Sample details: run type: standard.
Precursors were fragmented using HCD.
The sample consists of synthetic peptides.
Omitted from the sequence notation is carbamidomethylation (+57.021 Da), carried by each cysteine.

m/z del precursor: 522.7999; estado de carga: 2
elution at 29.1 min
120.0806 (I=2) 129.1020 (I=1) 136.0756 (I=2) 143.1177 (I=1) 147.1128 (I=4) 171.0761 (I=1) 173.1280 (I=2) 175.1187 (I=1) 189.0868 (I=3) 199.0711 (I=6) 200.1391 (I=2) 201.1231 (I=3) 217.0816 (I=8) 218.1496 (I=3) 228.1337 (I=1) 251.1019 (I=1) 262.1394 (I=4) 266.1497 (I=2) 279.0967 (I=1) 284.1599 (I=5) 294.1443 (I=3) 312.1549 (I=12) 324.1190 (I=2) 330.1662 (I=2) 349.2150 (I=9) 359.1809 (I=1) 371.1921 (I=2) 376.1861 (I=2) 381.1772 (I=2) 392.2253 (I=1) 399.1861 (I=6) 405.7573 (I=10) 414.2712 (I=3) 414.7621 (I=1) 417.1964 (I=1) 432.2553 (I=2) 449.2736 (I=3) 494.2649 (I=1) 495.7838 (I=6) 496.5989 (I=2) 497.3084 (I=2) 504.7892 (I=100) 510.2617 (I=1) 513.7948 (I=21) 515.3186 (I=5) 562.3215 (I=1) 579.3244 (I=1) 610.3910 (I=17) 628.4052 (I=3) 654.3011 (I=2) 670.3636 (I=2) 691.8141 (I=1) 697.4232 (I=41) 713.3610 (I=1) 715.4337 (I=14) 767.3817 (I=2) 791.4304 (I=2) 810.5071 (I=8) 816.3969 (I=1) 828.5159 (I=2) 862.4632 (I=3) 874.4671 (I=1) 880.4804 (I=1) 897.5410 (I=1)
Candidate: ESISLTPVAK
Confidence in the match: 0.99
Mods: none; Chemical formula: C46H81N11O16; Calculated mass: 1043.5863 Da
Ion assignments: y1 at 147.11, y2 at 218.15, y4 at 414.27, y5 at 515.32, y6 at 628.41, y7 at 715.43, y8 at 828.52, y8^2 at 414.76, b2 at 217.08, b3 at 330.17, b4 at 417.20, y1-H2O at 129.10, y2-H2O at 200.14, y2-NH3 at 201.12, y5-H2O at 497.31, y6-H2O at 610.39, y7-H2O at 697.42, y7-H2O^2 at 349.22, y8-H2O at 810.51, y8-H2O^2 at 405.76, y9-H2O at 897.54, y9-H2O^2 at 449.27, b2-H2O at 199.07, b3-H2O at 312.15, b4-H2O at 399.19, b9-H2O at 880.48, a2 at 189.09, precursor-H2O^2 at 513.79